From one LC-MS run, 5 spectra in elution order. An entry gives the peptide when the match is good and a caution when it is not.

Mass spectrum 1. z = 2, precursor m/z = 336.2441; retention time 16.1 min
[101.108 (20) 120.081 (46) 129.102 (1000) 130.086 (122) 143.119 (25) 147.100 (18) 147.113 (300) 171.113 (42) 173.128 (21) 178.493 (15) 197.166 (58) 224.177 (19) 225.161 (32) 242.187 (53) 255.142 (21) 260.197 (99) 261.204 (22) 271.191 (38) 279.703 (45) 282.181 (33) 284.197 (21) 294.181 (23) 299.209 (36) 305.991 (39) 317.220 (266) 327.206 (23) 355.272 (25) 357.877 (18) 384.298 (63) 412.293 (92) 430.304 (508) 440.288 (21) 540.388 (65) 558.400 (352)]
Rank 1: unknown

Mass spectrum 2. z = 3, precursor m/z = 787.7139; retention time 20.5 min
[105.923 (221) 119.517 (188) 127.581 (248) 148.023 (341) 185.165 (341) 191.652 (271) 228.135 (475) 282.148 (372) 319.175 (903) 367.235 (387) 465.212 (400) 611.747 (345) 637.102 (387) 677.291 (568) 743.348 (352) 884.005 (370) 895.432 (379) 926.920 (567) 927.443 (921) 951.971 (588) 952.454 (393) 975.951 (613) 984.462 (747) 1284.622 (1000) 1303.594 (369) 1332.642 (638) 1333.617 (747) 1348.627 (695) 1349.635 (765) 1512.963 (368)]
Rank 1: [Gln->pyro-Glu]-QAVINGPNVHPGASM[Oxidation]VINEDGSR (90%)
Interpreted peaks: 282.148 b3, 319.175 y3, 677.291 y6, 743.348 y14(2+), 1284.622 y13-CH4SO, 1348.627 y13, 1349.635 y13+i

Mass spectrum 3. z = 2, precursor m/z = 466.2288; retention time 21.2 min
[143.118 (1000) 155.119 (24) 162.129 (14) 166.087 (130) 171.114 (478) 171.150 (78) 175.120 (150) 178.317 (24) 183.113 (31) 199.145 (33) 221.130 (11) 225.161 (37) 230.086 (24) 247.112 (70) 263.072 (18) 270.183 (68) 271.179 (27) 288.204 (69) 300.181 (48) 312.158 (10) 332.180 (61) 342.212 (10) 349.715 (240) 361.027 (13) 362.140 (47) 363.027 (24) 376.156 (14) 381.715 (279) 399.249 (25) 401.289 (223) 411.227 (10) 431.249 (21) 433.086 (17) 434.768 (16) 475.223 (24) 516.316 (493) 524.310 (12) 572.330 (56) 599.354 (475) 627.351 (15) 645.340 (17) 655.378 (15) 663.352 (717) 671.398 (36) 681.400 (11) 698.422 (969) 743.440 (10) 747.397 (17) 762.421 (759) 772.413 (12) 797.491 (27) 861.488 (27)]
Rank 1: unknown
Some peaks fit a peptide that may have been co-isolated: AVVM[Oxidation]DLLR [z=2] - 171.114 b2, 175.120 y1, 270.183 b3, 288.204 y2, 401.289 y3, 516.316 y4, 663.352 y5, 762.421 y6, 861.488 y7

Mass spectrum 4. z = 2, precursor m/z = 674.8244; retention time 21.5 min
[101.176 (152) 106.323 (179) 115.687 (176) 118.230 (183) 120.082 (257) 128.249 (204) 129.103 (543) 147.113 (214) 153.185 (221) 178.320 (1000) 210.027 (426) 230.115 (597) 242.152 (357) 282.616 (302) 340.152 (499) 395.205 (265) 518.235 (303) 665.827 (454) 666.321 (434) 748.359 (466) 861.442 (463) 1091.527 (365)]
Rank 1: unassigned

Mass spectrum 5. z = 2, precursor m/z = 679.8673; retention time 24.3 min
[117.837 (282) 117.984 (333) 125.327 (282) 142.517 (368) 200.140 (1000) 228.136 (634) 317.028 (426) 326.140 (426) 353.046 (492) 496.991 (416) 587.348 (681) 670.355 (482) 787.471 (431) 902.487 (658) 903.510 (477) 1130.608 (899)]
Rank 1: DIEGRVVENISK (40%); NLDLDSIIAEVR isolated at M+1 (10%)
More than one peptide fits the precursor and some of the fragments.
Interpreted peaks, assuming the first: 670.355 b6, 1130.608 y10

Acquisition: Sample from Homo sapiens. Conditions of this sample: strain: HepG2; material: cell lysate; extract: biotinylated RNA probe streptavidin pull-down; fraction: gel band 01. Digestion was done with trypsin. Instrument of acquisition: Orbitrap Fusion Lumos.